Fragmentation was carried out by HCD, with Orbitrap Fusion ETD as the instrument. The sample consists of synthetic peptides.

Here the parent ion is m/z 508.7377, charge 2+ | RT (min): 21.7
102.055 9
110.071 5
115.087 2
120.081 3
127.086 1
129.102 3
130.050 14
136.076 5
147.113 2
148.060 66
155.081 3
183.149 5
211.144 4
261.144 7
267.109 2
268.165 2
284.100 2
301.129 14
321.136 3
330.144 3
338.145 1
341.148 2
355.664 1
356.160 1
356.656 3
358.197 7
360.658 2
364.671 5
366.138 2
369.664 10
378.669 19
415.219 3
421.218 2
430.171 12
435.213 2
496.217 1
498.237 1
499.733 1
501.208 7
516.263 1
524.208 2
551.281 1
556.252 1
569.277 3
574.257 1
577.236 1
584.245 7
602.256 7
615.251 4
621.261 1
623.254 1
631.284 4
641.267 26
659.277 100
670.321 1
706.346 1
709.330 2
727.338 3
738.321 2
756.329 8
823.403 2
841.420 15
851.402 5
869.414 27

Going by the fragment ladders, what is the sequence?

At charge 2+, a precursor m/z of 508.7377 gives a neutral mass of 1015.461 Da.

Reading from the C-terminal end, the y series starts at water plus a proton (19.018):
y1 148.060: +129.042 = E
y2 261.144: +113.084 = L/I
y3 358.197: +97.053 = P
y4 415.219: +57.022 = G
y5 516.263: +101.044 = T
Subtracting the last y ion from MH+: 500.21 = a gap of unknown composition

b series (read from the N-terminus; start 1.007, a proton):
b2 301.129: +300.122 = a gap (could be H + Y, or N + W, in either order)
b3 430.171: +129.042 = E
b4 501.208: +71.037 = A
b5 602.256: +101.048 = T
b6 659.277: +57.021 = G
b7 756.329: +97.052 = P
b8 869.414: +113.085 = L/I
Last b -> MH+ - H2O (whole peptide): 129.04 = E

These singly charged ions give only part of the sequence: <gap 300.122>EATGPLE. Mass does not tell L from I, so L stands for either.

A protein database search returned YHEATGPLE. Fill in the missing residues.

300.122 Da is YH, whose residues add up to 300.122.
Peptide mass: 1015.461 Da (calculated).

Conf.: 99%
Fragment annotation:
* 659.277 = b_6
* 148.060 = y_1
* 869.414 = b_8
* 641.267 = b_6-H2O
* 378.669 = b_7++
* 841.420 = a_8
* 301.129 = b_2
* 130.050 = y_1-H2O
* 430.171 = b_3
* 369.664 = b_7-H2O++
* 102.055 = immonium E
* 756.329 = b_7
* 602.256 = b_5
* 358.197 = y_3
* 501.208 = b_4
* 584.245 = b_5-H2O
* 261.144 = y_2
* 183.149 = int. PL-CO
* 851.402 = b_8-H2O
* 136.076 = immonium Y
* 110.071 = immonium H
* 211.144 = int. PL
* 631.284 = a_6
* 415.219 = y_4
* 321.136 = b_6-H2O++
* 330.144 = b_6++
* 155.081 = int. GP
* 738.321 = b_7-H2O
* 268.165 = int. GPL
* 267.109 = int. HE
* 435.213 = b_8++
* 127.086 = int. GP-CO
* 574.257 = a_5
* 338.145 = int. HEA
* 516.263 = y_5
* 499.733 = parent-H2O++